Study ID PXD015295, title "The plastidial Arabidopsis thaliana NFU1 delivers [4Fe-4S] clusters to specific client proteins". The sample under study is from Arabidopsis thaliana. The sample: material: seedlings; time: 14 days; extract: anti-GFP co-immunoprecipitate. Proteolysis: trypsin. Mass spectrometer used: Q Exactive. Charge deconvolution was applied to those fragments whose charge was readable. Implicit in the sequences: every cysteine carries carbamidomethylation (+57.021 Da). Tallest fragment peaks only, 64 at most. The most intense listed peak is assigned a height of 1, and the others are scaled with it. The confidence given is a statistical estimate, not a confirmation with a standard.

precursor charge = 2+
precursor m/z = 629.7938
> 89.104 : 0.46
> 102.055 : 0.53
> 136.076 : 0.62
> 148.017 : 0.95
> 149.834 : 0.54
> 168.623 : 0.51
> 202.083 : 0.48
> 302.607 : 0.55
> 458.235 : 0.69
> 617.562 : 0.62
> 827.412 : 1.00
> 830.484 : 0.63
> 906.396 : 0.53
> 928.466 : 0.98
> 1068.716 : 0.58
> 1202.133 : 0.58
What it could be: {"SNETYESTSLK": "90%"}
PTMs: none
Elemental formula: C52H83N13O23
Theoretical neutral mass: 1257.5725 Da
Precursor mass error: +0.5 ppm
Cleavages seen: 3 of 10
Neutral mass: 1257.573 Da
Residues the ladder does not order: S1-N2, Y5-K11
Labelled peaks:
102.055 → Imm-E
136.076 → Imm-Y
202.083 → b2
827.412 → y7
928.466 → y8